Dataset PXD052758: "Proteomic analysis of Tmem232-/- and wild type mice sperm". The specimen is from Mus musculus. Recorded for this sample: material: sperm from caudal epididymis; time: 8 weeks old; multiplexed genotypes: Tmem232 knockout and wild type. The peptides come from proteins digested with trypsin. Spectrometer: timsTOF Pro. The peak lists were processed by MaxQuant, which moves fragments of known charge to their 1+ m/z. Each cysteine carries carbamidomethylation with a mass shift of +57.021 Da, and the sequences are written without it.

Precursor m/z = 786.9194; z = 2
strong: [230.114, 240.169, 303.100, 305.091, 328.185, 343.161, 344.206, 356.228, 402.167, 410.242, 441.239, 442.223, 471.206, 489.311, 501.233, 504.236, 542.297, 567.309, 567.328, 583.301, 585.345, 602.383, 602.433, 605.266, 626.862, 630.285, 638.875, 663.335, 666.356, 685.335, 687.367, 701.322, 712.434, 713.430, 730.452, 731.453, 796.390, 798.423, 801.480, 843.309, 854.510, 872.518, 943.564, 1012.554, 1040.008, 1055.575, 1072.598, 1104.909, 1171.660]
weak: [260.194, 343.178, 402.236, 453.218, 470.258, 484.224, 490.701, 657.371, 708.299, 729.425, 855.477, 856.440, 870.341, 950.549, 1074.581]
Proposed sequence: (+42.01)-MEVVEAAAQLQTLK
Probability correct: 99%
Modifications: acetylation on the N-terminus
Elemental formula: C68H117N17O23S
Monoisotopic mass: 1571.8229 Da
Bonds covered: 10 of 13
Order taken from the database: M1-E2, Q11-T12, L13-K14
Assignments: 230.114 int QT; 260.194 y2; 303.100 b2; 328.185 int EVV; 343.161 int EAAA; 402.167 b3; 489.311 y4; 501.233 b4; 602.383 y5; 626.862 y12-H2O²⁺; 630.285 b5; 701.322 b6; 712.434 y6-H2O; 713.430 y6-NH3; 730.452 y6; 801.480 y7; 854.510 y8-H2O; 855.477 y8-NH3; 872.518 y8; 943.564 y9; 1055.575 y10-NH3; 1072.598 y10; 1171.660 y11